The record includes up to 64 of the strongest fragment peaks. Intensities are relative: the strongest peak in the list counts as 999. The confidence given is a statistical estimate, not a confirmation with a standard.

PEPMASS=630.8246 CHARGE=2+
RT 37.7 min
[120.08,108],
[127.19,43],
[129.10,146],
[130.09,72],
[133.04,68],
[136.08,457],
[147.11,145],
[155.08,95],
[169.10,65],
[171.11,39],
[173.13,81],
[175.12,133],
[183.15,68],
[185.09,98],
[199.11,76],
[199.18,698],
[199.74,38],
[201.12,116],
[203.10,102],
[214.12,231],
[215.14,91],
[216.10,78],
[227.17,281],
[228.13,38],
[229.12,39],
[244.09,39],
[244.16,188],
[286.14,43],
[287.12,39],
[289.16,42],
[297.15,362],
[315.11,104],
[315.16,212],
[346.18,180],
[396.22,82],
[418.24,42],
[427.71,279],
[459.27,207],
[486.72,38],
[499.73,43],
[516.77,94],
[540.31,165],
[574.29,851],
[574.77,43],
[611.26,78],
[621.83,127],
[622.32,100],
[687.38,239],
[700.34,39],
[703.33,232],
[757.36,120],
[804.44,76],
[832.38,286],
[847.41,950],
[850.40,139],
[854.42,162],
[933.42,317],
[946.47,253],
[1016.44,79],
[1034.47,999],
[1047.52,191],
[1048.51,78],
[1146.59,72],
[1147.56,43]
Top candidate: LITTEEDIGGGR (0.99)
Molecular formula: C52H89N15O21
Bonds covered: 10 of 11
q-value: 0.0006
Order taken from the database: none
Assigned peaks: 171.11 = IG internal, 175.12 = y1, 185.09 = TT-H2O internal, 199.18 = a2, 201.12 = DI-CO internal, 203.10 = TT internal, 215.14 = IT internal, 227.17 = b2, 228.13 = IGG internal, 229.12 = DI internal, 286.14 = DIG internal, 289.16 = y3, 346.18 = y4, 459.27 = y5, 574.29 = y6, 703.33 = y7, 832.38 = y8, 933.42 = y9, 1034.47 = y10, 1147.56 = y11

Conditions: Enzyme: trypsin. Fragment ions were generated by HCD.